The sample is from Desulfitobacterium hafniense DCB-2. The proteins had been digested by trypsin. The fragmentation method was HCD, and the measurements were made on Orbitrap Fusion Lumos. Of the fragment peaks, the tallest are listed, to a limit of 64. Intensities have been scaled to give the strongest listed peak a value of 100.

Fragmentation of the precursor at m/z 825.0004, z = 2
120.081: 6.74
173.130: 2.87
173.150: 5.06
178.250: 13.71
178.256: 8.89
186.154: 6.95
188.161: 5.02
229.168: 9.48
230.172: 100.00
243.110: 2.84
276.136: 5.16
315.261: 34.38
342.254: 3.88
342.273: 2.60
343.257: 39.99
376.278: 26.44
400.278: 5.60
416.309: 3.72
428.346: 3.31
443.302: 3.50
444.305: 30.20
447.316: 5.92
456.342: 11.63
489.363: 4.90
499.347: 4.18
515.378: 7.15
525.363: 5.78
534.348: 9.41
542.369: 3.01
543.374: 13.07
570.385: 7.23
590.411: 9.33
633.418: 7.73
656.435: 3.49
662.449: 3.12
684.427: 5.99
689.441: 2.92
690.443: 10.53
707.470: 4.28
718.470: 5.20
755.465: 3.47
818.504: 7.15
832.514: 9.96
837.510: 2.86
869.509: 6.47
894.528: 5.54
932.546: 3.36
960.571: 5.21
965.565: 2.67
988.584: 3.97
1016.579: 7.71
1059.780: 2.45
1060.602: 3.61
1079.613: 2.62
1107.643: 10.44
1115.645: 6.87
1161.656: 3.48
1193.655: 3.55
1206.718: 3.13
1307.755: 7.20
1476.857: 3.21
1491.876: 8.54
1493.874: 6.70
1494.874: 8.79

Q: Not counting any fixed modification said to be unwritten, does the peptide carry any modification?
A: Reportable modification: yes; a TMT 6/10/11-plex tag on the N-terminus and a TMT 6/10/11-plex tag on K12.

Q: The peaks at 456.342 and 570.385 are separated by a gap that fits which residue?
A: Measured gap 114.043 versus residue mass 114.043: a match to asparagine (N).

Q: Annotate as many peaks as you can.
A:
y1 +K(tmt) 376.278
y2 +A 447.316
y3 +S 534.348
y4 +V 633.418
y6 +GF 837.510
y7 +G 894.528
y8 +A 965.565
y9 +N 1079.613
y10 +N 1193.655
b1 +(tmt)-L 343.257
b2 +L 456.342
b3 +N 570.385
b4 +N 684.427
b5 +A 755.465
b7 +GG 869.509
b8 +F 1016.579
b9 +V 1115.645
a1 315.261
a2 428.346
a4 656.435
a8 988.584
internal-NAG 243.110
Imm-F 120.081
intact tag 230.172

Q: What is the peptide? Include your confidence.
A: (tmt)-LLNNAGGFVSAK(tmt)
Posterior probability: 99%